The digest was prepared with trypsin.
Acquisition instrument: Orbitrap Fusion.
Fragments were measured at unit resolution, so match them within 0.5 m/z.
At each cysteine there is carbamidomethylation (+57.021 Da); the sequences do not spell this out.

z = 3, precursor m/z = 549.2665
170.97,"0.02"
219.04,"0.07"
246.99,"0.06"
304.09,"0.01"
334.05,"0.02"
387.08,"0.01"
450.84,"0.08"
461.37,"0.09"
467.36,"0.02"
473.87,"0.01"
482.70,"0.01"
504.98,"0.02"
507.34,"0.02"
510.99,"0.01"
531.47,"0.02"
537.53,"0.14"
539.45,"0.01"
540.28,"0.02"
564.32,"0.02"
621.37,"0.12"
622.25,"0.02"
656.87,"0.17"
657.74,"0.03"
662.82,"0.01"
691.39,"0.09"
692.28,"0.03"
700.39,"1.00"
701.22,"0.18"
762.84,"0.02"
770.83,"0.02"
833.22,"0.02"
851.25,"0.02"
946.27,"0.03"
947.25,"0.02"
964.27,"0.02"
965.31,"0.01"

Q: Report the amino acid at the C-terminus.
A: Arginine [R].

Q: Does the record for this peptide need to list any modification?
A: Nope.

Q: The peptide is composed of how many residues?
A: A total of 14 residues.

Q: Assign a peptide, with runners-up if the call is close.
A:
1. DMSANNIPIKEEER (prob. 99%)

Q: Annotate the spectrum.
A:
219.04	a2
246.99	b2
450.84	y7^2+
461.37	y12-H2O^3+
564.32	y9^2+
621.37	y10^2+
656.87	y11^2+
691.39	y12-H2O^2+
700.39	y12^2+

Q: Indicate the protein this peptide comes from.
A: Uncharacterized protein (KP509_14G009900, A0A8T2TAJ7), residues 119 to 132; the same sequence is also encoded elsewhere (other genes: 3).

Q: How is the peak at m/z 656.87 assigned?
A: That's y11^2+ at m/z 656.87, in other words the last 11 residues (ANNIPIKEEER), charge 2+.